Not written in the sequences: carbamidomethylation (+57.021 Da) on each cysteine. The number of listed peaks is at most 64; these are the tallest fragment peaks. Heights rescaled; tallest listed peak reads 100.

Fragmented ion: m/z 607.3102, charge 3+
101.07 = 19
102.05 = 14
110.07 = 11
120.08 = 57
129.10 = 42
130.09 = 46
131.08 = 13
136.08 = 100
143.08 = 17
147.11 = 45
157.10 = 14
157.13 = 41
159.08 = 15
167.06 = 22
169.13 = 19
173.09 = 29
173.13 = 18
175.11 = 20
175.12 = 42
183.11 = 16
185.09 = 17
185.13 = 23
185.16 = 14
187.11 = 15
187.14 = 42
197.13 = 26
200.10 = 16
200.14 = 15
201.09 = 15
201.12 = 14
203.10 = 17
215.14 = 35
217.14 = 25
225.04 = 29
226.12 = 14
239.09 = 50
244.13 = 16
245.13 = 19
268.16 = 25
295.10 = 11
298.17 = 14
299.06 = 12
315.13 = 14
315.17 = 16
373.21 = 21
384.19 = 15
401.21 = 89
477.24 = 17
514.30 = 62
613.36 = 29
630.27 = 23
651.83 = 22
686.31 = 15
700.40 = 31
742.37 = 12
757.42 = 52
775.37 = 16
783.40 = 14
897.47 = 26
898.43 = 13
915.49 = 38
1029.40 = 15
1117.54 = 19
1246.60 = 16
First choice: ITAAAQEGYGTGSVLPER, probability 0.99
Elemental formula: C78H126N22O28
Precursor mass error: -1.3 ppm
Explained intensity: 52%
Cleavages seen: 9 of 17
Measured neutral mass: 1818.909 Da
Assigned peaks: 175.12 (y1), 401.21 (y3), 514.30 (y4), 613.36 (y5), 700.40 (y6), 757.42 (y7), 915.49 (y9), 215.14 (b2), 742.37 (b8), 384.19 (y3-NH3), 897.47 (y9-H2O), 1117.54 (y11-H2O), 1246.60 (y12-H2O), 197.13 (b2-H2O), 268.16 (b3-H2O), 187.14 (a2), 131.08 (GT-CO internal), 143.08 (AA internal), 159.08 (GT internal), 173.09 (TA internal), 187.11 (SV internal), 200.10 (AQ internal), 226.12 (TAA-H2O internal), 244.13 (TAA internal), 315.13 (QEG internal), 315.17 (TAAA internal), 101.07 (imm Q), 102.05 (imm E), 136.08 (imm Y)

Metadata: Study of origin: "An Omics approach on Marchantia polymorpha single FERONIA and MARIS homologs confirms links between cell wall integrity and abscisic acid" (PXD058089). Sample origin: Marchantia polymorpha. Recorded for this sample: run type: fraction series; material: thallus with rhizoids; pooled conditions: Tak-1, Tak-2, Mpfer-1, Mpmri-1; extract: strong cation exchange fractionation; fraction: SCX fraction 6. The digestion used trypsin. Data were collected with HCD fragmentation on Q Exactive Plus.